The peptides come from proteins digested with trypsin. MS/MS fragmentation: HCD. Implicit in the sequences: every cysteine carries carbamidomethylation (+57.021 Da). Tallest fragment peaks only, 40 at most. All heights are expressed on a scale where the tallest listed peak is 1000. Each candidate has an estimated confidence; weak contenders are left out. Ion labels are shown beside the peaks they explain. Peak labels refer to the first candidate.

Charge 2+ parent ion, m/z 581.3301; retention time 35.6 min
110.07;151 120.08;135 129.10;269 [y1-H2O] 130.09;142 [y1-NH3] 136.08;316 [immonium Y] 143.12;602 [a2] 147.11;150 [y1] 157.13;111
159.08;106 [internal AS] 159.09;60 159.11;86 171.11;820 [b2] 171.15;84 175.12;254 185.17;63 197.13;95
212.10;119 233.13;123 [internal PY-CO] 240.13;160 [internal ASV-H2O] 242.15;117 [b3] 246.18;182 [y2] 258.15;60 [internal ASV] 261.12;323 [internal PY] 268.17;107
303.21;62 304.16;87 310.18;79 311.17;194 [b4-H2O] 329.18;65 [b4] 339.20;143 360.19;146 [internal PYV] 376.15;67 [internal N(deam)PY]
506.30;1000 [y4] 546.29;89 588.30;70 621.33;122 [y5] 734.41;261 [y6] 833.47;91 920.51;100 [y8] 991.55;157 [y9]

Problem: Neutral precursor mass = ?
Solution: 1160.646 Da; that is (m/z − 1.00728) times 2.

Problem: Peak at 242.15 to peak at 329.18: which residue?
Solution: The observed gap, 87.03, agrees with the residue mass of serine (S), 87.03.

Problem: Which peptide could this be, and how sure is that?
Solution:
* VAASVLN(deam)PYVK, probability 0.99

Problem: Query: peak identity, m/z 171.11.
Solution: The signal at m/z 171.11 is annotated b2: the first 2 residues (VA), charge 1+.